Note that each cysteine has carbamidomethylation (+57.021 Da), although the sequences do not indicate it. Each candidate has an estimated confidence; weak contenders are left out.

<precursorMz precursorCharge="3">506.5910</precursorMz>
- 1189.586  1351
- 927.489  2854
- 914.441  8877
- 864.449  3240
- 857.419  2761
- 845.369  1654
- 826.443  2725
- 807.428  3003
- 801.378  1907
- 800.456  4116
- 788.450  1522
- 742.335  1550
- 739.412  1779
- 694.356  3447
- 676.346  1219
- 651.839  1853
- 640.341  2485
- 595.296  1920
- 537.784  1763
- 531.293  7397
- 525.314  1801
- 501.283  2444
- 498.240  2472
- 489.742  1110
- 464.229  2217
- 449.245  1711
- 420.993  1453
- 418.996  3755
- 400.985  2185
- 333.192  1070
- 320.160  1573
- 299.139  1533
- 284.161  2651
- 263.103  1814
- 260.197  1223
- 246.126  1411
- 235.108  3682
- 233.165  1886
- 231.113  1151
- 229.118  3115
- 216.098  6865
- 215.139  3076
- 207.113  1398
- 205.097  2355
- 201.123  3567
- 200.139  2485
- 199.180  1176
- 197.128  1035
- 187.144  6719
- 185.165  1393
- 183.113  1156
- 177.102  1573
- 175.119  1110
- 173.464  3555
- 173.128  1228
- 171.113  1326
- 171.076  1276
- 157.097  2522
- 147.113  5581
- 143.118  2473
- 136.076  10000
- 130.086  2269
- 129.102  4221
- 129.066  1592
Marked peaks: y1 147.113, y2 260.197, y4 525.314, y5 640.341, y6 739.412, y7 826.443, y8 927.489, y9^2 537.784, y10 1189.586, y10^2 595.296, y11^2 651.839, b2 216.098, y1-18 129.102, y1-17 130.086
Hits: {"TNIDFTSVDHQIK": "very strong, 99%"}
Molecular formula: C66H104N18O23; Monoisotopic mass: 1516.7522 Da; Explained intensity: 23%; Backbone bonds with an ion: 10 of 12; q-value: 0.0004; Residues whose order the peaks leave open: T1-N2, H10-Q11

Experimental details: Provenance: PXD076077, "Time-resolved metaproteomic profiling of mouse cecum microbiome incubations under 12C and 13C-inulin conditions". The proteins were cleaved with trypsin. Mass spectrometer Orbitrap Fusion, fragmentation HCD.